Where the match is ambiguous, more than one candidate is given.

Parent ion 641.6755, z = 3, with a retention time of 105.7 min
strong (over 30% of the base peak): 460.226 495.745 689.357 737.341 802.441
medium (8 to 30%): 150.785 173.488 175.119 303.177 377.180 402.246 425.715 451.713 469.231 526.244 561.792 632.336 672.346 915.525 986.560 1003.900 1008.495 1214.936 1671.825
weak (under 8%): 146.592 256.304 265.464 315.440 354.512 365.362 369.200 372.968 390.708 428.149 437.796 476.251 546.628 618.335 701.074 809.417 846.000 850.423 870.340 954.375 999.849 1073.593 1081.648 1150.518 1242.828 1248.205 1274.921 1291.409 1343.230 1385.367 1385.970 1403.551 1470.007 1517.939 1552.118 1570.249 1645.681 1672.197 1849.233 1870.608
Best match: M(ox)HAVAPNLSALIGETVGAR
Confidence: 0.99
Next best: -
Mods: oxidation on M1
Calculated mass: 1922.0044 Da
Intensity explained: 54%
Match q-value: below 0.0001
Source protein: Nucleolar protein 56 (CHLRE_12g525200v5, A0A2K3D4E7)
Position in protein: 291-309
Species: Chlamydomonas reinhardtii
Peak labels: y1 = 175.119 | y3 = 303.177 | y4 = 402.246 | b8++ = 425.715 | b9-H2O++ = 460.226 | b9++ = 469.231 | b10-H2O++ = 495.745 | b5 = 526.244 | y6 = 632.336 | y7 = 689.357 | b7 = 737.341 | y8 = 802.441 | b8 = 850.423 | y9 = 915.525 | y10 = 986.560 | b10 = 1008.495 | y11 = 1073.593

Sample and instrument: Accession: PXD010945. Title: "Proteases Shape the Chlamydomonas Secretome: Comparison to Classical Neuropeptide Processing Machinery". The sample was prepared from Chlamydomonas reinhardtii. Sample details: material: soluble secretome of mating gametes; extract: SDS-PAGE gel slice, tryptic digest. Digestion of the proteins employed trypsin. These spectra were measured on Orbitrap Fusion.